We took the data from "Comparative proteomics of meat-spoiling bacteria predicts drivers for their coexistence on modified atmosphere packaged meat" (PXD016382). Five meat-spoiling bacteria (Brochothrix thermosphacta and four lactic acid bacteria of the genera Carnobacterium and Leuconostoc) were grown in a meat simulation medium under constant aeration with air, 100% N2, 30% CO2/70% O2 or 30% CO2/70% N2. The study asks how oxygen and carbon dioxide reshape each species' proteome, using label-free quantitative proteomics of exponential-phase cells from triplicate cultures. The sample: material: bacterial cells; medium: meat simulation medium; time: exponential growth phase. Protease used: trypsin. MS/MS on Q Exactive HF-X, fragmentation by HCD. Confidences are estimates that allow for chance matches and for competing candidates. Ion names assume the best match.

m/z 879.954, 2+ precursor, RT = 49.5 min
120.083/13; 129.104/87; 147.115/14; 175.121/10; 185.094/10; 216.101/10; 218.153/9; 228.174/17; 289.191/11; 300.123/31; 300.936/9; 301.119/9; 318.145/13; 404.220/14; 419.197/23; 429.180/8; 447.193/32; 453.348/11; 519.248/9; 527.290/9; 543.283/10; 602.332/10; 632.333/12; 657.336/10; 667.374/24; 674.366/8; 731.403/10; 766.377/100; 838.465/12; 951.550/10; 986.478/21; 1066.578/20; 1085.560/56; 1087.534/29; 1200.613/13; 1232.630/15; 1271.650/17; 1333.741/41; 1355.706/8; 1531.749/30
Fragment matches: y_1+ 175.12; y_8+ 986.48; y_9+ 1087.53; y_10+ 1200.61; y_11+ 1271.65; F immonium 120.08
Match: TGESIALTGFSYQTQR [fairly confident]
PTMs: none
Molecular formula: C76H119N21O27
Calculated monoisotopic mass: 1757.8584 Da
Matched intensity: 13%
Backbone bonds with an ion: 5 of 15
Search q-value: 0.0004
Protein match: DNA repair exonuclease (KIJ12_02490, A0A9Q3SW61)
Neutral mass: 1757.893 Da
Residues whose order the peaks leave open: T1-I5, G9-Q15